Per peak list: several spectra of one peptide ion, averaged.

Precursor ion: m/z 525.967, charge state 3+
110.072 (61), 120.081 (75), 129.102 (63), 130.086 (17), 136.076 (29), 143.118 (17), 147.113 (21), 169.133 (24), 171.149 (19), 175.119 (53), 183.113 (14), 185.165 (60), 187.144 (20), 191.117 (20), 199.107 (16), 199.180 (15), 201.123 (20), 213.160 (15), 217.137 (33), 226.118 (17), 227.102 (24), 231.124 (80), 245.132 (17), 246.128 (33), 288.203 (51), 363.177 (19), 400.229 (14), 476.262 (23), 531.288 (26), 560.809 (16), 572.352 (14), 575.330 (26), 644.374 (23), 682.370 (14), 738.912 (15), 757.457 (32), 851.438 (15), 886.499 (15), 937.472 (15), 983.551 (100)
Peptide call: VLDKHPELLNEIR
Assignment confidence: 99%
Also possible: nothing close
PTMs: none
Theoretical neutral mass: 1574.8780 Da
Bonds covered: 10 of 12
Protein match: Antitoxin MqsA (mqsA, Q46864)
Location: 119-131
Labelled peaks:
m/z 175.119: y1+
m/z 288.203: y2+
m/z 531.288: y4+
m/z 644.374: y5+
m/z 757.457: y6+
m/z 886.499: y7+
m/z 983.551: y8+
m/z 560.809: y9++
m/z 682.370: y11++
m/z 738.912: y12++
m/z 213.160: b2+
m/z 575.330: b5-H2O+
m/z 185.165: a2+
m/z 199.107: internal-PE-CO
m/z 227.102: internal-PE
m/z 110.072: H immonium

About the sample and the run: Organism(s): Escherichia coli. Fragmentation was carried out by HCD.